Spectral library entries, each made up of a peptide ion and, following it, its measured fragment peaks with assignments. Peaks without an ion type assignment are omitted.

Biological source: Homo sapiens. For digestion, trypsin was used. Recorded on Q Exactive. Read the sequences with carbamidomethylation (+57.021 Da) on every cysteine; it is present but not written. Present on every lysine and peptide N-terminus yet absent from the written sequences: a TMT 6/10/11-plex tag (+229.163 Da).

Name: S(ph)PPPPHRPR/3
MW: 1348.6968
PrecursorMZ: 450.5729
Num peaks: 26
110.072 17 H immonium
112.088 11 R-17 immonium
157.109 5 y1-18
195.114 7 PP internal
230.171 23 whole tag
272.171 12 y2
331.696 9 y5^2+
369.174 6 a1
371.709 8 y6-17^2+
380.223 43 y6^2+
396.246 16 b2-98
397.170 36 b1
417.915 100 prec-98^3+
428.750 48 y7^2+
444.902 12 prec-17^3+
468.765 9 y8-17^2+
477.276 68 y8^2+
548.310 20 y4-17
565.333 9 y4
591.273 7 b3
645.361 37 y5-17
662.386 36 y5
742.414 14 y6-17
759.441 31 y6
839.461 10 y7-17
856.492 15 y7
Estimated probability: 99%

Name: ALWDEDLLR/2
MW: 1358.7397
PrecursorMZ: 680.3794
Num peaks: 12
175.119 34 y1
230.170 23 whole tag
273.212 5 a1
288.203 9 y2
301.207 28 b1
386.297 8 a2
401.287 33 y3
414.291 100 b2
516.313 18 y4
627.344 10 y5-18
645.356 39 y5
760.382 53 y6
Estimated probability: 99%

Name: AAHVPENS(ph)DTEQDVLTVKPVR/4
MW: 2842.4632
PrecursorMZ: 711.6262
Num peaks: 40
102.056 2 E immonium
110.072 9 H immonium
175.120 7 y1
199.108 13 PE-28 internal
227.103 17 PE internal
230.171 7 whole tag
255.156 30 b3^2+
301.209 4 b1
304.690 10 b4^2+
341.147 9 PEN internal
344.250 2 a2
364.754 3 y4^2+
372.246 24 b2
417.738 5 b6^2+
464.812 8 y6^2+
474.761 3 b7^2+
481.310 15 a3
509.306 100 b3
521.354 9 y7^2+
566.786 3 b9-98^2+
570.889 33 y8^2+
580.379 16 a4
608.374 65 b4
628.402 11 y9^2+
687.129 8 prec-98^4+
687.380 9 prec-98^4+ M+1
692.432 18 y10^2+
728.501 5 y4
746.042 13 y17^3+
747.948 4 y11-18^2+
756.953 14 y11^2+
807.477 30 y12^2+
827.571 3 y5
864.989 16 y13^2+
899.501 22 y14-98^2+
928.617 7 y6
956.523 47 y15-98^2+
1021.044 15 y16-98^2+
1041.702 7 y7
1069.571 26 y17-98^2+
Estimated probability: 99%

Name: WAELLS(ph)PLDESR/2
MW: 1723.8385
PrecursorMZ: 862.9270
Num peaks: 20
158.092 1 y1-17
175.119 3 y1
230.170 10 whole tag
245.124 1 y2-17
262.151 8 y2
373.182 3 y3-18
388.253 3 a1
391.193 10 y3
416.249 7 b1
487.285 4 b2
616.329 9 b3
698.340 1 y6-18
716.356 17 y6
729.412 8 b4
813.936 100 prec-98^2+
842.496 4 b5
898.460 3 y8-98
911.517 14 b6-98
1211.626 6 y11-98
1236.682 5 b9-98
Estimated probability: 99%

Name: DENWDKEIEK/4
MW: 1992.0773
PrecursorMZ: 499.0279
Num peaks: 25
102.055 12 E immonium
159.092 62 W immonium
230.170 77 whole tag
244.158 7 y2-18^2+
345.197 12 b1
376.276 61 y1
446.246 6 a2
474.239 24 b2
487.307 32 y2-18
505.318 100 y2
543.849 8 y5-18^2+
552.855 65 y5^2+
560.288 12 a3
588.283 71 b3
602.335 15 DKE internal
610.369 41 y6^2+
615.311 13 b6-17^2+
618.402 26 y3
623.826 46 b6^2+
679.338 12 b7-18^2+
688.348 68 b7^2+
694.891 16 y7-17^2+
729.437 6 y4-18
747.446 11 y4
889.385 15 b5
Estimated probability: 99%